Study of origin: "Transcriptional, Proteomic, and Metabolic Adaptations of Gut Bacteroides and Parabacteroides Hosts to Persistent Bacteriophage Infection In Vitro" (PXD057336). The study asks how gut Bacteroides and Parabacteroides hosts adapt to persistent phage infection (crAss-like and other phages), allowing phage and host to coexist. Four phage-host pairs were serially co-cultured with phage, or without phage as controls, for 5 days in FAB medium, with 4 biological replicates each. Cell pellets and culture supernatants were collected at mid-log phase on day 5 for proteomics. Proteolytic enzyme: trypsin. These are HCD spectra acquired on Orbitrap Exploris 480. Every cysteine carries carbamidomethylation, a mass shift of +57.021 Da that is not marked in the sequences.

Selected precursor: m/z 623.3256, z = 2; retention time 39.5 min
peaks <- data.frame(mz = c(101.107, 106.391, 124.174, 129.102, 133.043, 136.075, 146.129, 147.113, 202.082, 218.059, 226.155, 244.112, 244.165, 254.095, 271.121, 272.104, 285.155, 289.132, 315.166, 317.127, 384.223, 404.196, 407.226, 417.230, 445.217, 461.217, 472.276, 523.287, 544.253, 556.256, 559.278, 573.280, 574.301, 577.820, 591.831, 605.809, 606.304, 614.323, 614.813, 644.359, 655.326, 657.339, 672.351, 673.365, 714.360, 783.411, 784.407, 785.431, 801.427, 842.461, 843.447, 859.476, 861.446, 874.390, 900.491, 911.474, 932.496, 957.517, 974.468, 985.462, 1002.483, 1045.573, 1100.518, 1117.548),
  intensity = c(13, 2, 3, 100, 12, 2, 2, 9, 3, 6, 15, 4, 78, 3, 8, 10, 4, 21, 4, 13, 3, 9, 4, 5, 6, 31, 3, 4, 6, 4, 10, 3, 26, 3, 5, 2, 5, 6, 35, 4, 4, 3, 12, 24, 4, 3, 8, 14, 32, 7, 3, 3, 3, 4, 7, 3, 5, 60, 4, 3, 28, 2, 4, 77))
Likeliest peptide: KCGVQVIGCPK, 99%
Molecular formula: C52H92N16O15S2 | Calculated monoisotopic mass: 1244.6369 Da | Share of listed intensity explained: 87% | Cleavages seen: 10 of 10 | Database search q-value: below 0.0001 | Protein: Pyrophosphate--fructose 6-phosphate 1-phosphotransferase (pfp, A0AB37MFW5)
Assignments:
147.113	y1 +K
244.165	y2 +P
404.196	y3 +C
461.217	y4 +G
574.301	y5 +I
673.365	y6 +V
801.427	y7 +Q
900.491	y8 +V
957.517	y9 +G
1117.548	y10 +C
559.278	y10++
289.132	b2 +KC
573.280	b5 +GVQ
672.351	b6 +V
785.431	b7 +I
842.461	b8 +G
1002.483	b9 +C
129.102	y1-H2O
226.155	y2-H2O
784.407	y7-NH3
1100.518	y10-NH3
271.121	b2-H2O
272.104	b2-NH3
556.256	b5-NH3
655.326	b6-NH3
985.462	b9-NH3
101.107	a1
614.323	precursor-H2O++
614.813	precursor-NH3++
218.059	int CG
285.155	int GVQ
317.127	int CGV
384.223	int GVQV
133.043	immonium C(cam)
Probably mixed in: NSLANM[+15.9949]KPEVK/2 at m/z 623.83, with b2 202.082, b3 315.166, y4 472.276, y7 861.446, y9 1045.573